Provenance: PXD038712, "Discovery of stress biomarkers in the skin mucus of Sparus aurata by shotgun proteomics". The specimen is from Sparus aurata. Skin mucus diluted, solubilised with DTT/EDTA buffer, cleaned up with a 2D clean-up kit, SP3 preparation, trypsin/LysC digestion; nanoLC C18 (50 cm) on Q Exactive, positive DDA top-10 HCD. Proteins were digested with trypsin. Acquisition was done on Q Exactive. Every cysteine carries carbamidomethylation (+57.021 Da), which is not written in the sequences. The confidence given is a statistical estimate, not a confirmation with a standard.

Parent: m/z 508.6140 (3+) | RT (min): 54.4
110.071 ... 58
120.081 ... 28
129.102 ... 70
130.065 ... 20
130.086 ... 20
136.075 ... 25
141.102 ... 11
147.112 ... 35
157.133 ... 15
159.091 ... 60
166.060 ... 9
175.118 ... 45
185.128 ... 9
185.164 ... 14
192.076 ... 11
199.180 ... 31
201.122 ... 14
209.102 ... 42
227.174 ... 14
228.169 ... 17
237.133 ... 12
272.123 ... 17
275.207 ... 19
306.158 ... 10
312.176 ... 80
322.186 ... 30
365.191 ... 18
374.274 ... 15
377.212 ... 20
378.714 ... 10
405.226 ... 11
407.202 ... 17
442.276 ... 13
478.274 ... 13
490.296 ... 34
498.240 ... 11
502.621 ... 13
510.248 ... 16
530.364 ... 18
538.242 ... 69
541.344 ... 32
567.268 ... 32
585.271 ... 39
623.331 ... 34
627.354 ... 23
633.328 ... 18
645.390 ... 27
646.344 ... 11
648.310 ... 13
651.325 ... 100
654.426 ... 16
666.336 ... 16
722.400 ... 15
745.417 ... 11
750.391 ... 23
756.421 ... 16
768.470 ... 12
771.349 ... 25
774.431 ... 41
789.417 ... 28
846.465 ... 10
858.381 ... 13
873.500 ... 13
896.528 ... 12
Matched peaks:
| m/z | ion |
|---|---|
| 129.10 | y1-H2O+ |
| 130.09 | y1-NH3+ |
| 136.08 | immonium Y |
| 147.11 | y1+ |
| 272.12 | int. DGV |
| 275.21 | y2+ |
| 374.27 | y3+ |
| 378.71 | y7-H2O++ |
| 407.20 | b3+ |
| 510.25 | a4+ |
| 530.36 | y5+ |
| 538.24 | b4+ |
| 567.27 | b10-NH3++ |
| 623.33 | a5+ |
| 645.39 | y6+ |
| 651.33 | b5+ |
| 722.40 | a6+ |
| 750.39 | b6+ |
| 756.42 | y7-H2O+ |
| 774.43 | y7+ |
| 873.50 | y8+ |
Possible peptides:
* RYSMLVEDGVVKK (confidence 99%)
PTMs: none
Chemical formula: C67H114N18O20S
Calculated monoisotopic mass: 1522.8177 Da
Precursor error: +1.6 ppm
Matched intensity: 40%
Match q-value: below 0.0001
Source protein: Peroxiredoxin-5 (PRDX5, G0T336)
Position in protein: 156-168
Organism: Sparus aurata
Measured neutral mass: 1522.820 Da
Order taken from the database: R1-S3, G9-V10
Probable co-eluting peptide: RALTVLNQHLTTR, 3+, precursor 508.30. Ions: y1+ 175.12, y3+ 377.21, b4+ 442.28, y4+ 490.30, b5+ 541.34, y5+ 627.35, b6+ 654.43, b7+ 768.47, b8+ 896.53